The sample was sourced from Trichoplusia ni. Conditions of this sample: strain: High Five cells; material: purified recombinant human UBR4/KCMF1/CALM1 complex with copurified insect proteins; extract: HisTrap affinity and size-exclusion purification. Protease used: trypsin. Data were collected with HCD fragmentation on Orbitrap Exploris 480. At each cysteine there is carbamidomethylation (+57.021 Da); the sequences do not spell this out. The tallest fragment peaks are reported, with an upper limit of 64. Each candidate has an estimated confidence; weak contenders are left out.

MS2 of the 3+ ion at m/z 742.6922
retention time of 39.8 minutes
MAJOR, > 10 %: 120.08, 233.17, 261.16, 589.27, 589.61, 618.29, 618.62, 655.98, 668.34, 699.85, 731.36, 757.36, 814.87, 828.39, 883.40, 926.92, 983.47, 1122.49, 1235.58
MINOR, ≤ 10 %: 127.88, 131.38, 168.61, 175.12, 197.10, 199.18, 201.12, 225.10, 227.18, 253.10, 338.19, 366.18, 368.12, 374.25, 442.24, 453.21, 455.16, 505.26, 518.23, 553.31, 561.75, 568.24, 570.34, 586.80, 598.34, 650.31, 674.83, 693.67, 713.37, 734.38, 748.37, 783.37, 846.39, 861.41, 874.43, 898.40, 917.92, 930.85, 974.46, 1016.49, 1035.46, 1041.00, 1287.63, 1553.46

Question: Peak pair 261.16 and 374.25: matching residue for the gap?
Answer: That is a gap of 113.09, so it matches leucine or isoleucine (L/I) (residue mass 113.08).

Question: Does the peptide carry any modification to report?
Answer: None.

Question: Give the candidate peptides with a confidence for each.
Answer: FLLSHDDPERAVDPEMQAR
Estimated confidence: 0.99

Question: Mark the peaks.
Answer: 731.36 is y6; 699.85 is y12++; 233.17 is a2; 261.16 is b2; 120.08 is imm(F); 983.47 is y17++; 883.40 is y15++; 668.34 is int. PERAVD; 814.87 is y14++; 618.62 is y16+++ M+1; 757.36 is y13++; 618.29 is y16+++; 828.39 is b7; 655.98 is y17+++; 748.37 is b13++; 455.16 is int. SHDD; 505.26 is y4; 586.80 is y10++; 175.12 is y1; 225.10 is int. SH; 693.67 is y18+++; 368.12 is int. HDD; 846.39 is y7; 201.12 is int. LS; 570.34 is a5; 366.18 is y6++; 1016.49 is y9; 861.41 is b15++; 374.25 is b3; 974.46 is y17-H2O++; 713.37 is b6; 199.18 is int. LL-CO; 598.34 is b5; 338.19 is int. LSH; 253.10 is int. HD; 553.31 is int. PERAV; 442.24 is int. RAVD; 453.21 is int. LSHD; 227.18 is int. LL; 197.10 is int. SH-CO